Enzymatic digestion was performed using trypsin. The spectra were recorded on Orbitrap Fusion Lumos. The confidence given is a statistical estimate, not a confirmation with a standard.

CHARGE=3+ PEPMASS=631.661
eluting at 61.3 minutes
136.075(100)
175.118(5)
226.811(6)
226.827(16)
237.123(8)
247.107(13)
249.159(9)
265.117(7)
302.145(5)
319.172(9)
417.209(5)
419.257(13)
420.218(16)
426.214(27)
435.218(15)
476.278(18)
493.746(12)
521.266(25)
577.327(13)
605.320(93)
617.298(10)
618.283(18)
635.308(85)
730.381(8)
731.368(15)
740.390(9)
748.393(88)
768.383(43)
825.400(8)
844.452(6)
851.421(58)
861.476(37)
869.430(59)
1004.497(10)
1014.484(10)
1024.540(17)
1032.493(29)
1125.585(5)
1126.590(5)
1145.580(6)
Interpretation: (tmtpro)-NGEYTYIINTTSGR
Probability correct: 99%
PTMs: a TMTpro tag on the N-terminus
Intensity explained: 90%
Bonds covered: 12 of 13
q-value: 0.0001
Precursor neutral mass: 1891.961 Da
Order not shown by the fragments: S12-G13
What each peak is: 136.075 is imm. Y | 175.118 is y1 | 237.123 is int. YT-CO | 247.107 is int. YT-H2O | 265.117 is int. YT | 302.145 is y3-NH3 | 319.172 is y3 | 419.257 is b1 | 420.218 is y4 | 476.278 is b2 | 521.266 is y5 | 577.327 is a3 | 605.320 is b3 | 617.298 is y6-H2O | 618.283 is y6-NH3 | 635.308 is y6 | 730.381 is y7-H2O | 731.368 is y7-NH3 | 740.390 is a4 | 748.393 is y7 | 768.383 is b4 | 844.452 is y8-NH3 | 851.421 is b5-H2O | 861.476 is y8 | 869.430 is b5 | 1004.497 is a6 | 1014.484 is b6-H2O | 1024.540 is y9 | 1032.493 is b6 | 1125.585 is y10 | 1126.590 is y10 M+1 | 1145.580 is b7